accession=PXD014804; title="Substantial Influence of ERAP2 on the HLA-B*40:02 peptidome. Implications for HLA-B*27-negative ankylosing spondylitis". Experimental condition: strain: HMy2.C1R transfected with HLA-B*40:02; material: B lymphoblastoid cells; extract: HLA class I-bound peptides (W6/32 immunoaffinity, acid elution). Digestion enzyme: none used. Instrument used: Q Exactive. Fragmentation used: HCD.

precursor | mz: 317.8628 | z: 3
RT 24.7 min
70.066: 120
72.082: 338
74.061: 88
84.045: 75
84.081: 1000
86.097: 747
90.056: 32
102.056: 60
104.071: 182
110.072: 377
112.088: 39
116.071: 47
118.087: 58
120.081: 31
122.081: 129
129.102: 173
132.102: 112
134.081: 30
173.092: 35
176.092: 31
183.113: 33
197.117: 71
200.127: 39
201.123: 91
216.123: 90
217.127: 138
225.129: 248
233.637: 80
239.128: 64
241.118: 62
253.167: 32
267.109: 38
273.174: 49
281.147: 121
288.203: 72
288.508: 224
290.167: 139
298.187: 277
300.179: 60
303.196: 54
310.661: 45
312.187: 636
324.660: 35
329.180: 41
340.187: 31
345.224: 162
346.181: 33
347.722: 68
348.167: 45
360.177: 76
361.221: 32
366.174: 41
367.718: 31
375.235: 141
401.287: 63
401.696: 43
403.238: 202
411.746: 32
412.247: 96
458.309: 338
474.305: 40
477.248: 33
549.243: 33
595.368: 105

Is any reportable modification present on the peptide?
No modifications to list.

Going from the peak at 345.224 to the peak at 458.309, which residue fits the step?
Measured gap 113.085 versus residue mass 113.084: a match to leucine or isoleucine (L/I).

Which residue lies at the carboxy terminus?
That is alanine (A).

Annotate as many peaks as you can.
90.056 is y1, 345.224 is y3, 458.309 is y4, 595.368 is y5, 298.187 is y5++, 347.722 is y6++, 412.247 is y7++, 403.238 is y7-H2O++, 241.118 is b2-NH3, 340.187 is b3-NH3, 477.248 is b4-NH3, 239.128 is b4-NH3++, 312.187 is precursor-NH3+++, 348.167 is int(EVH-H2O), 366.174 is int(EVH), 72.082 is V immonium, 84.045 is E-H2O immonium, 84.081 is K-NH3 immonium, 86.097 is L/I immonium, 102.056 is E immonium, 110.072 is H immonium, 112.088 is R-NH3 immonium

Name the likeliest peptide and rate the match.
KEVHIRVA
Est. probability: 99%

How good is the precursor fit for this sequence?
The calculated m/z comes out at 317.8627, for an error of +0.4 ppm.

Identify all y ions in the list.
y1, y3, y4, y5, y6 and y7.

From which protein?
Amidophosphoribosyltransferase (PPAT, Q06203), residues 411 to 418.

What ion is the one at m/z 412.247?
m/z: 412.247 | Ion: y7++ | Description: the last 7 residues (EVHIRVA), charge 2+